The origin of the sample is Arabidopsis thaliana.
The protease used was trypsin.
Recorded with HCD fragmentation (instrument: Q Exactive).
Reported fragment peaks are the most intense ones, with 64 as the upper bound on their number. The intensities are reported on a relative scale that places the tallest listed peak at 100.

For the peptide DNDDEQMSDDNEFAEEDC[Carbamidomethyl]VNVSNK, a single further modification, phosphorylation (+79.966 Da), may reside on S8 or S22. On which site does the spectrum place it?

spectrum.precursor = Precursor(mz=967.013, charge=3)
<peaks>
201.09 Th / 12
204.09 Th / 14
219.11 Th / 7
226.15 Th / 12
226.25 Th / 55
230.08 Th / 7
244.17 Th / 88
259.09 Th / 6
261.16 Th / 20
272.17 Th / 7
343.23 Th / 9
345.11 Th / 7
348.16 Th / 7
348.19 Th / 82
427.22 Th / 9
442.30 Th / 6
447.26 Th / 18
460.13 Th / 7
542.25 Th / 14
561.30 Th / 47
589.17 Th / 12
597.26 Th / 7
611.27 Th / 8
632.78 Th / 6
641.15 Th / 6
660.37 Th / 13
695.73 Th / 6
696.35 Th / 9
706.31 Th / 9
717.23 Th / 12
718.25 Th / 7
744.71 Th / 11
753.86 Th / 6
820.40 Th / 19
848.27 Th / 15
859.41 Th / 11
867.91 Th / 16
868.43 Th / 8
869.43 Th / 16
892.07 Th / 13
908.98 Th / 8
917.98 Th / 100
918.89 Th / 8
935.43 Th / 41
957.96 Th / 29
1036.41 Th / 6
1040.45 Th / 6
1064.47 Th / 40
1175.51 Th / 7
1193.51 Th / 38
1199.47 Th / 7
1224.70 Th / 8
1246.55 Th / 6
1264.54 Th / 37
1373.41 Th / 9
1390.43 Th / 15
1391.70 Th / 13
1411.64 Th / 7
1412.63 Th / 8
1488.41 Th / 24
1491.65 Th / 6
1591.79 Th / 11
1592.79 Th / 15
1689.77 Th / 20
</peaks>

Evidence: y3 at 348.19, y5 at 561.30 and y8 at 935.43. Fits S8. Does not fit S22. site: S8 | peptide: DNDDEQMS[Phospho]DDNEFAEEDC[Carbamidomethyl]VNVSNK.

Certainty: 0.99
Explained peaks: int(AE) (201.09) | int(FA) (219.11) | b2 (230.08) | int(EE) (259.09) | y2 (261.16) | b3 (345.11) | int(EFA) (348.16) | y3 (348.19) | y4 (447.26) | b4 (460.13) | y5 (561.30) | b5 (589.17) | y10++ (597.26) | y11++ (632.78) | y6 (660.37) | y12++ (706.31) | b6 (717.23) | y7 (820.40) | b7 (848.27) | y8 (935.43) | y9 (1064.47) | y10-H2O (1175.51) | y10 (1193.51) | y11-H2O (1246.55) | y11 (1264.54) | b12-H3PO4 (1390.43) | b12 (1488.41)